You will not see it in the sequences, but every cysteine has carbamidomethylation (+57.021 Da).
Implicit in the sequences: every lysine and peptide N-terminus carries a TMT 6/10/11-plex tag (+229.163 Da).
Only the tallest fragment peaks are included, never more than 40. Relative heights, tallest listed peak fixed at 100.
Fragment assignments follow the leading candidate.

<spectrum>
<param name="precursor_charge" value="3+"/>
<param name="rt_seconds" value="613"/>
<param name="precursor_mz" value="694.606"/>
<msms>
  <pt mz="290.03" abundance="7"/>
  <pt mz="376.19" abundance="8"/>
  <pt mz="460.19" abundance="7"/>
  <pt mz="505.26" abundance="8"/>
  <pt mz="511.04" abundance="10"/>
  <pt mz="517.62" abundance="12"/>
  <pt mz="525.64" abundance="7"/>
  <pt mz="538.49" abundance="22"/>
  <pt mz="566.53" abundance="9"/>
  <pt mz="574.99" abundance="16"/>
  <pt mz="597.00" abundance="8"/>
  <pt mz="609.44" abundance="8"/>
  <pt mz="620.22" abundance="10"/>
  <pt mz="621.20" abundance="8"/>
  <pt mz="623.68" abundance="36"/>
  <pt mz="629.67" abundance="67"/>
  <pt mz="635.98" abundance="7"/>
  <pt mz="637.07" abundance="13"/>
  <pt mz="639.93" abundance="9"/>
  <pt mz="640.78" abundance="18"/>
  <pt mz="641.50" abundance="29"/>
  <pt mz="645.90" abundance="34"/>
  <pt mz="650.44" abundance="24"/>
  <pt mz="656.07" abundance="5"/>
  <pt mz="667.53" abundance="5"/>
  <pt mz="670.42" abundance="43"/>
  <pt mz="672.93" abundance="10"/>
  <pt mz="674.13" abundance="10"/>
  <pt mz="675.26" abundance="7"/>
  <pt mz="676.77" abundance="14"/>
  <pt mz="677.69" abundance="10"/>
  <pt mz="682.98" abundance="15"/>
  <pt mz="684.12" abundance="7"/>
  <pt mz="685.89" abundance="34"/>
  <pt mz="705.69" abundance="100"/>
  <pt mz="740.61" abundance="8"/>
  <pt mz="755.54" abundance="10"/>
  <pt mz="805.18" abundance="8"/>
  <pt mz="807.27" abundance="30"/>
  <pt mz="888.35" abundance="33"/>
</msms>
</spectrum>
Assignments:
* 376.19 = y1
* 505.26 = y2
* 620.22 = y3
* 460.19 = b2
* 566.53 = b7++
* 623.68 = b8++
* 667.53 = b9++
* 574.99 = b8-H3PO4++
* 682.98 = b10-H3PO4++
* 740.61 = b11-H3PO4++
* 805.18 = b12-H3PO4++
Match: DDS(ph)HS(ph)AEDSEDEK, probability 85% or DDSHS(ph)AEDS(ph)EDEK, probability 5%
Monoisotopic mass: 2080.7917 Da
Explained intensity: 18%
Bond coverage: 7 of 12
Source protein: Nuclear ubiquitous casein and cyclin-dependent kinase substrate 1 (Nucks1, Q80XU3)
Protein positions: 71-83
Order not shown by the fragments: D1-D2, S3-E7

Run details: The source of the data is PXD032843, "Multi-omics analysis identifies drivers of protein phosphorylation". This one is from Mus musculus. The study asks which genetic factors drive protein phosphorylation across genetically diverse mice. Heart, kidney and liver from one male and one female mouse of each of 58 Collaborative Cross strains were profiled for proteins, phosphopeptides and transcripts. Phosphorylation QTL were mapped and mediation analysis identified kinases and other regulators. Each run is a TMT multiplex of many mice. Sample details: strain: Collaborative Cross strains (mixed in multiplex); material: liver; treatment: fasted 6 hours; extract: Fe-NTA phosphopeptide enrichment; multiplexed samples: male and female mice of 58 Collaborative Cross strains plus pooled reference. Protease used: trypsin. How were the ions fragmented? By CID. Expect fragment mass errors of up to 0.5 m/z.